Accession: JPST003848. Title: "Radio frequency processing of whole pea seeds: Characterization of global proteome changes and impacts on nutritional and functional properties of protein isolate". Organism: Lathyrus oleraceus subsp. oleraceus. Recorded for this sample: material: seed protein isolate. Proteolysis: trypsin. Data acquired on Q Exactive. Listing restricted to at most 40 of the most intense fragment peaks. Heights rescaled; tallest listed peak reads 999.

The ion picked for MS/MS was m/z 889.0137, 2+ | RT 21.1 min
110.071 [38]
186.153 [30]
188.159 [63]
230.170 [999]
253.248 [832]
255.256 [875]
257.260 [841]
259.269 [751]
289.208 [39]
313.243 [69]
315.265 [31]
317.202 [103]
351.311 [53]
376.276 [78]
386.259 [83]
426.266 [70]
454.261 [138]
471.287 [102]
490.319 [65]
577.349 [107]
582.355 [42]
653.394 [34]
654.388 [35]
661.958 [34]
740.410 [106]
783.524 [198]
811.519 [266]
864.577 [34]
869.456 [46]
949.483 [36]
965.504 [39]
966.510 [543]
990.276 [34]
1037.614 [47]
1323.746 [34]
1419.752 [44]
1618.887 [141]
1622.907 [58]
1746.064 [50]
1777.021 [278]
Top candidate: (tmt)-SHK(tmt)PEYSNK(tmt) (confidence 0.99)
Modified residues: a TMT 6/10/11-plex tag on the N-terminus, a TMT 6/10/11-plex tag on K3 and a TMT 6/10/11-plex tag on K9 | Chemical formula: C71[13C]12H132N17[15N]3O22 | Calculated monoisotopic mass: 1776.0139 Da | Precursor mass error: -0.6 ppm | Share of listed intensity explained: 42% | Backbone bonds with an ion: 8 of 8 | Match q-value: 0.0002 | Neutral mass: 1776.013 Da | Residues whose order the peaks leave open: none
Peaks accounted for: Imm-H at 110.071, cleaved tag at 230.170, a1 at 289.208, b1 at 317.202, y1 at 376.276, a2 at 426.266, b2 at 454.261, y2 at 490.319, y3 at 577.349, y4 at 740.410, a3 at 783.524, b3 at 811.519, y5 at 869.456, y6-NH3 at 949.483, y6 at 966.510, b5 at 1037.614, prec at 1777.021